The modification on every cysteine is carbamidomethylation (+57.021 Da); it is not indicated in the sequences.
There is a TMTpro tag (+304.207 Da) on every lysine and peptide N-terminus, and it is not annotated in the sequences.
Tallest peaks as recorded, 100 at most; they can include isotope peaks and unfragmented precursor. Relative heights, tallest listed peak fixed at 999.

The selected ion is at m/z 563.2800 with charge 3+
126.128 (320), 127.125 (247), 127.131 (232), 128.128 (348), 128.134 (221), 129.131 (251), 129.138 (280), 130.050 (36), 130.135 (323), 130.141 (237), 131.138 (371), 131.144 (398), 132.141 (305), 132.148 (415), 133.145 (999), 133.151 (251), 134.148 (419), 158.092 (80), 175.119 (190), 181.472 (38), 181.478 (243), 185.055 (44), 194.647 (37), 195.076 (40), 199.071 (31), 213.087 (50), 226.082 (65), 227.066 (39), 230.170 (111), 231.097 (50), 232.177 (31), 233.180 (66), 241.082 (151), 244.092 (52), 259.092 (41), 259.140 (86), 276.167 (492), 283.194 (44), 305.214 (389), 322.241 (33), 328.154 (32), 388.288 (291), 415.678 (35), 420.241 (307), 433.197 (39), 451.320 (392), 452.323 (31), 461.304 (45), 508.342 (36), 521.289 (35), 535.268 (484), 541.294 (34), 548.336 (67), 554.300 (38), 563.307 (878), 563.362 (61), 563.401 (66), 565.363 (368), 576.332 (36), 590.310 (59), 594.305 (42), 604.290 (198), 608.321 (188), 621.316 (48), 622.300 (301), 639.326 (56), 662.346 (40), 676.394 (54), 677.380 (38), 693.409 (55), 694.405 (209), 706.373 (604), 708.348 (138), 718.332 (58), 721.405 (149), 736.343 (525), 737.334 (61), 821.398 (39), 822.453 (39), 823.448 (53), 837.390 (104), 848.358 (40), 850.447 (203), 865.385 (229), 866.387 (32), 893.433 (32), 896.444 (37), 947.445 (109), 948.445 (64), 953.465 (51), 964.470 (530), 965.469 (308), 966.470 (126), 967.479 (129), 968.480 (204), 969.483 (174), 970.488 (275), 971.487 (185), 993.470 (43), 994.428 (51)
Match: DDSNEEENK
Assignment confidence: 0.99
PTMs: only the fixed ones
Elemental formula: C56[13C]14H112N14[15N]4O29
Calculated monoisotopic mass: 1686.8194 Da
Precursor error: -0.7 ppm
Share of listed intensity explained: 57%
Backbone bonds with an ion: 8 of 8
Precursor neutral mass: 1686.818 Da
Peak annotations:
m/z 126.128: tag reporter
m/z 127.125: tag reporter
m/z 127.131: tag reporter
m/z 128.128: tag reporter
m/z 128.134: tag reporter
m/z 129.131: tag reporter
m/z 129.138: tag reporter
m/z 130.135: tag reporter
m/z 130.141: tag reporter
m/z 131.138: tag reporter
m/z 131.144: tag reporter
m/z 132.141: tag reporter
m/z 132.148: tag reporter
m/z 133.145: tag reporter
m/z 133.151: tag reporter
m/z 134.148: tag reporter
m/z 305.214: whole tag
m/z 420.241: b1
m/z 451.320: y1
m/z 452.323: y1 13C
m/z 535.268: b2
m/z 548.336: y2-NH3
m/z 565.363: y2
m/z 594.305: a3
m/z 604.290: b3-H2O
m/z 622.300: b3
m/z 676.394: y3-H2O
m/z 677.380: y3-NH3
m/z 694.405: y3
m/z 708.348: a4
m/z 718.332: b4-H2O
m/z 736.343: b4
m/z 823.448: y4
m/z 837.390: a5
m/z 848.358: b5-NH3
m/z 865.385: b5
m/z 866.387: b5 13C
m/z 994.428: b6
Further peaks fit a co-eluting peptide: DTSLETR, charge 2, m/z 563.31; its peaks: y1 175.119, y2 276.167, b2 521.289, b3 608.321, y6 706.373, b4 721.405, b5 850.447

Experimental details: The study covers Homo sapiens and Mus musculus. Sample details: run type: fraction series; material: hippocampus; tmt channels: wild type and Crbn knockout mice (4 each); fraction: 4. Digested with trypsin. Acquisition details: instrument Orbitrap Eclipse, fragmentation HCD.